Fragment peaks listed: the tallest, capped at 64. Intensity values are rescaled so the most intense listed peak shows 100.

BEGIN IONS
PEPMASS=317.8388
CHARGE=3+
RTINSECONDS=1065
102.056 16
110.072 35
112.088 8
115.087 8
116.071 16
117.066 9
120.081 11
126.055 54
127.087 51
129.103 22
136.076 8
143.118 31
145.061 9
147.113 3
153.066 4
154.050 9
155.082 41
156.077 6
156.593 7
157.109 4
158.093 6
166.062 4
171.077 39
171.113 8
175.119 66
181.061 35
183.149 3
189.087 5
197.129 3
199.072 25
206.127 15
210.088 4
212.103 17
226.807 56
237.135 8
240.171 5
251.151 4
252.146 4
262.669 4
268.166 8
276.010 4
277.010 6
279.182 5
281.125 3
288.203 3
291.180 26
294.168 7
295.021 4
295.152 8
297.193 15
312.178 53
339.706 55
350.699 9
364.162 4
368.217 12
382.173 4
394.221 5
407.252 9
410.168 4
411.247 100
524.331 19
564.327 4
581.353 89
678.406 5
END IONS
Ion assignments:
mz,ion
175.119,y1 +R
312.178,y2 +H
156.593,y2^2
411.247,y3 +V
206.127,y3^2
524.331,y4 +I
262.669,y4^2
581.353,y5 +G
291.180,y5^2
678.406,y6 +P
339.706,y6^2
226.807,y6^3
368.217,y7^2 +G
157.109,y1-H2O
158.093,y1-NH3
294.168,y2-H2O
295.152,y2-NH3
394.221,y3-NH3
564.327,y5-NH3
199.072,b2-H2O
410.168,b5-H2O
102.056,a1
189.087,a2
117.066,internal SG-CO
127.087,internal GP-CO
143.118,internal GI-CO
145.061,internal SG
155.082,internal GP
171.113,internal GI
212.103,internal GPG
237.135,internal VH
268.166,internal PGI
110.072,immonium H
112.088,immonium R-NH3
Candidate: ESGPGIVHR
Posterior probability: 0.99
Runners-up: nothing close
Elemental formula: C40H66N14O13
Calculated mass: 950.4934 Da
Precursor error: +1.3 ppm
Share of listed intensity explained: 72%
Bond coverage: 7 of 8
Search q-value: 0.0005
Neutral mass: 950.495 Da
Order not fixed by the main ion series: E1-S2

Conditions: Source species: Macrostomum lignano. Experimental condition: strain: DV1; material: tail tissue; extract: deglycosylated. Protease for the digest: Lys-N. Spectra were recorded on Q Exactive using HCD fragmentation.